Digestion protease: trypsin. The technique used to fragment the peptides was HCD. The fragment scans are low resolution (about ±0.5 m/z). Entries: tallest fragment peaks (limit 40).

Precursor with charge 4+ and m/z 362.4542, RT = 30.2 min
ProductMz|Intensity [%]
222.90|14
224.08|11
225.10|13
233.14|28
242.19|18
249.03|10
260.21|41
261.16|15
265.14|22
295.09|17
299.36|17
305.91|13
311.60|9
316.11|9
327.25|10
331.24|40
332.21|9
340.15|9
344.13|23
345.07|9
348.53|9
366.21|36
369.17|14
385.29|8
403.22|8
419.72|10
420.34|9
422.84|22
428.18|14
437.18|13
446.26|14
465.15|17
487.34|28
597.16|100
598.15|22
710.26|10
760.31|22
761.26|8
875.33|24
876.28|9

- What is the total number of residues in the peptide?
  12 residues.

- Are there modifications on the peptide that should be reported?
  No modifications to list.

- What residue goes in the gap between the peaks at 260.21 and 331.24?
  Observed 71.03, residue mass 71.04, matched to alanine (A).

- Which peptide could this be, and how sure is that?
  KIPDRIDYDAIK (confidence 99%)

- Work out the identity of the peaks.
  [(225.10, "b2-NH3"), (242.19, "b2 or y2-H2O"), (260.21, "y2"), (305.91, "b5(2+)"), (331.24, "y3"), (419.72, "b7(2+) or y7(2+)"), (437.18, "b4-NH3"), (446.26, "y4")]

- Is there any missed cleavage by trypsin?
  Yes: after K1 and R5 (2 in all).